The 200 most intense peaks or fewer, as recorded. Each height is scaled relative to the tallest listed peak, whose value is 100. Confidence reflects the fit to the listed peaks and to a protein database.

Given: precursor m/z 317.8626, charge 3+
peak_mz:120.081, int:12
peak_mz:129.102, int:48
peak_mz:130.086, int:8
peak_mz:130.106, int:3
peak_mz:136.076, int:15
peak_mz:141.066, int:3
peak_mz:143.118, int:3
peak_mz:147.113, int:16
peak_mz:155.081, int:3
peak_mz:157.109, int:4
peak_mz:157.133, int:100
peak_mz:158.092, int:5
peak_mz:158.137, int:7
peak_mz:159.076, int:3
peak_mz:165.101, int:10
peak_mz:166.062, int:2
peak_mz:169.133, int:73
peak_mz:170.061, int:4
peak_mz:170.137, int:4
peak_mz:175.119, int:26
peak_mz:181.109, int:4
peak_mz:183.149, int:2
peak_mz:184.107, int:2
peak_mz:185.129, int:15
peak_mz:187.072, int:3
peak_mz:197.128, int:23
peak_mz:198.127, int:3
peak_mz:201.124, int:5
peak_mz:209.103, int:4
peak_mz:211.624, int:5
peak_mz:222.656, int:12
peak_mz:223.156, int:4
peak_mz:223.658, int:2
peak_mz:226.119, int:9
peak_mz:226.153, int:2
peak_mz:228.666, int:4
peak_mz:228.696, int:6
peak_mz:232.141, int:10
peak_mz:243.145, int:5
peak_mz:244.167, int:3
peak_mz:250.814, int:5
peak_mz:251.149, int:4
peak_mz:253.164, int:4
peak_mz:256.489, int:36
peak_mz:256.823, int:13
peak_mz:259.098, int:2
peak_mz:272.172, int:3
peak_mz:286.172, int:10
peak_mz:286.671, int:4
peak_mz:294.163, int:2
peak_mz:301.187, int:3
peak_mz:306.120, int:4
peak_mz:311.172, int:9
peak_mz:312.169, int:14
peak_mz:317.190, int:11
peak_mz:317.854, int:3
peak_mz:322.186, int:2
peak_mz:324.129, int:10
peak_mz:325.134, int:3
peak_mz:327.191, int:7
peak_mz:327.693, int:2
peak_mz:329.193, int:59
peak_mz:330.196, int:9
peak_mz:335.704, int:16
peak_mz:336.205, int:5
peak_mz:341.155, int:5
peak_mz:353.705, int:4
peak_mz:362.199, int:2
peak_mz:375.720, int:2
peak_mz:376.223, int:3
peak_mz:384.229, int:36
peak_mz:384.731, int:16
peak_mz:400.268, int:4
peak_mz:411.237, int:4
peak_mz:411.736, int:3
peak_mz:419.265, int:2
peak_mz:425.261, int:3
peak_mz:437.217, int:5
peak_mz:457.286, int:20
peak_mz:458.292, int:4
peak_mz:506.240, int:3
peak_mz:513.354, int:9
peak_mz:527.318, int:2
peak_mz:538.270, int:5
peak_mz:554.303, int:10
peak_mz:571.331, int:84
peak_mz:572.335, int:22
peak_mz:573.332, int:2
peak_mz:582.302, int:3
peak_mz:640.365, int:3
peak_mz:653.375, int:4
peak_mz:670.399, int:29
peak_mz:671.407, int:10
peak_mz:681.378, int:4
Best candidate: AIPVNKPGR
P(correct): 99%
Modifications: none
Bond coverage: 7 of 8
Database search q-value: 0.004
Precursor neutral mass: 950.566 Da
Cleavage: one end was not made by the enzyme
Explained peaks: 157.133: a2, 571.331: y5, 169.133: PV-CO internal, 329.193: y3, 384.229: y7²⁺, 256.489: y7³⁺, 670.399: y6, 175.119: y1, 197.128: PV internal, 572.335: y5 13C, 457.286: y4, 335.704: y6²⁺, 384.731: y7²⁺ 13C, 185.129: b2, 312.169: y3-NH3, 256.823: y7³⁺ 13C, 165.101: y3²⁺, 671.407: y6 13C, 232.141: y2, 554.303: y5-NH3, 286.172: y5²⁺, 330.196: y3 13C, 311.172: PVN internal, 327.191: y6-NH3²⁺, 158.137: a2 13C, 336.205: y6²⁺ 13C, 243.145: NK internal, 158.092: y1-NH3, 170.137: PV-CO internal 13C, 286.671: y5²⁺ 13C, 653.375: y6-NH3, 157.109: y1-H2O, 458.292: y4 13C, 155.081: PG internal, 375.720: y7-NH3²⁺, 327.693: y6-NH3²⁺ 13C, 226.153: KP internal

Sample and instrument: Protein digestion was performed with trypsin. Instrument used: Q Exactive HF. Fragmentation used: HCD.